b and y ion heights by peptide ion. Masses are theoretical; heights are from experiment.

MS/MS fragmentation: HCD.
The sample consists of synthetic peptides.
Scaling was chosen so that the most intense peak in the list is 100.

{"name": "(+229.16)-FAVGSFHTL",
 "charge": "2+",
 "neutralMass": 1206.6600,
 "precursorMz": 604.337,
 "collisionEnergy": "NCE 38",
 "moz": [838.466,691.398,604.366,547.344,538.790,488.266,448.276,377.239,370.208,233.150,132.102],
 "y": [80,82,100,22,24,12,20,15,9,8,6],
 "ion": ["b_6+","b_5+","b_4+","b_3+","b_8++","b_7++","b_2+","b_1+","y_3+","y_2+","y_1+"]}

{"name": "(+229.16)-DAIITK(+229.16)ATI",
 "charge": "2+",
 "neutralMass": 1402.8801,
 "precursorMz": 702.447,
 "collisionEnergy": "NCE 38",
 "moz": [1059.698,988.660,875.576,762.492,743.450,661.445,642.402,636.900,586.376,550.858,529.318,416.234,345.197],
 "y": [29,18,46,54,29,23,60,51,68,63,100,82,90],
 "ion": ["y_8+","y_7+","y_6+","y_5+","b_5+","y_4+","b_4+","b_8++","b_7++","b_6++","b_3+","b_2+","b_1+"]}

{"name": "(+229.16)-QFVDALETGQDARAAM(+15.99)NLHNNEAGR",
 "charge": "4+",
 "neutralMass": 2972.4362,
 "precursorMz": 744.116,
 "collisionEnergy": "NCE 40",
 "moz": [1433.711,1190.625,1133.604,1035.972,1032.556,1024.492,975.483,971.451,920.927,910.449,903.514,901.965,866.447,830.928,828.387,797.365,790.430,770.874,719.393,660.306,604.366,546.263,505.297,455.728,432.220,399.186,391.181,358.229,303.178,232.140,175.119,120.081],
 "y": [3,1,2,2,14,5,3,3,3,5,22,5,2,3,1,33,76,4,100,54,15,19,37,2,6,14,1,30,19,4,13,7],
 "ion": ["b_11+","b_9+","b_8+","y_19++","b_7+","y_9+","b_16++","y_18++","y_17++","y_8+","b_6+","b_15++","b_14++","b_13++","y_15++","y_7+","b_5+","y_14++","b_4+","y_6+","b_3+","y_5+","b_2+","y_8++","y_4+","y_7++","y_10+++","b_1+","y_3+","y_2+","y_1+","imm F"]}

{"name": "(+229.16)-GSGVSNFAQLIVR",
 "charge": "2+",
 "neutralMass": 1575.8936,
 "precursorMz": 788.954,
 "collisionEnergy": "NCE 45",
 "moz": [1290.716,1203.684,1146.663,1077.553,1047.595,960.562,949.494,878.457,846.520,731.389,699.451,628.414,617.346,530.314,500.355,431.245,387.271,374.224,287.192,274.187,175.119],
 "y": [2,2,2,14,6,3,26,29,5,100,6,4,26,39,7,35,7,15,16,10,63],
 "ion": ["y_12+","y_11+","y_10+","b_9+","y_9+","y_8+","b_8+","b_7+","y_7+","b_6+","y_6+","y_5+","b_5+","b_4+","y_4+","b_3+","y_3+","b_2+","b_1+","y_2+","y_1+"]}